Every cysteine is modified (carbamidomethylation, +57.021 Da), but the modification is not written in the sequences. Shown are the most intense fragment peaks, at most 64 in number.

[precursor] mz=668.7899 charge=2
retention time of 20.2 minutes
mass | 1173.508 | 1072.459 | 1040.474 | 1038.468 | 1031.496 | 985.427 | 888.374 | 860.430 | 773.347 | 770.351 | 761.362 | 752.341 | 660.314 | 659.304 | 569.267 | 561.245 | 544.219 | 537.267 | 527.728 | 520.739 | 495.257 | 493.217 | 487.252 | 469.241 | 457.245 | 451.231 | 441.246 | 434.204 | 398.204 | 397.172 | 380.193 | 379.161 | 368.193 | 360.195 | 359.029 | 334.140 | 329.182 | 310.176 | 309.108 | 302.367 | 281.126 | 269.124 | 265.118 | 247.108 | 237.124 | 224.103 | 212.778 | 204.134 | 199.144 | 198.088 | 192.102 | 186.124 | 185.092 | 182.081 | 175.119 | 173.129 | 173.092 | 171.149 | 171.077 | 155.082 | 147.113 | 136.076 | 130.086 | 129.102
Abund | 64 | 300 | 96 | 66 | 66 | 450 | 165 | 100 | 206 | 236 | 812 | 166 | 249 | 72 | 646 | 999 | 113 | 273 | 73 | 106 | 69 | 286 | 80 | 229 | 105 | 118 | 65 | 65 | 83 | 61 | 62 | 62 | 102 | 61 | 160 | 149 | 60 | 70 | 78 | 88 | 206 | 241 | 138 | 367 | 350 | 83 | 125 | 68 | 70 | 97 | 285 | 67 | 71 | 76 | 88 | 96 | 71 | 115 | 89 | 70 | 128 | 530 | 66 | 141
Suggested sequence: YTSPDNSDFYK - 99%
Modifications: none; Calculated monoisotopic mass: 1335.5619 Da; Explained intensity: 33%; Backbone bonds with an ion: 9 of 10; Measured neutral mass: 1335.565 Da; Order taken from the database: S7-D8
Ions assigned:
| m/z | ion |
|---|---|
| 147.113 | y1 +K |
| 310.176 | y2 +Y |
| 457.245 | y3 +F |
| 659.304 | y5 +SD |
| 773.347 | y6 +N |
| 888.374 | y7 +D |
| 985.427 | y8 +P |
| 493.217 | y8^2 |
| 1072.459 | y9 +S |
| 1173.508 | y10 +T |
| 265.118 | b2 +YT |
| 129.102 | y1-H2O |
| 130.086 | y1-NH3 |
| 527.728 | y9-H2O^2 |
| 247.108 | b2-H2O |
| 334.140 | b3-H2O |
| 237.124 | a2 |
| 136.076 | imm. Y |

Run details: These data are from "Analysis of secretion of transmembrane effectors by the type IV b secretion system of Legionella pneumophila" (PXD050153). Sample species: Legionella pneumophila. Proteins were cut into peptides with trypsin. The peptide ions were fragmented by HCD; the mass spectrometer was Q Exactive.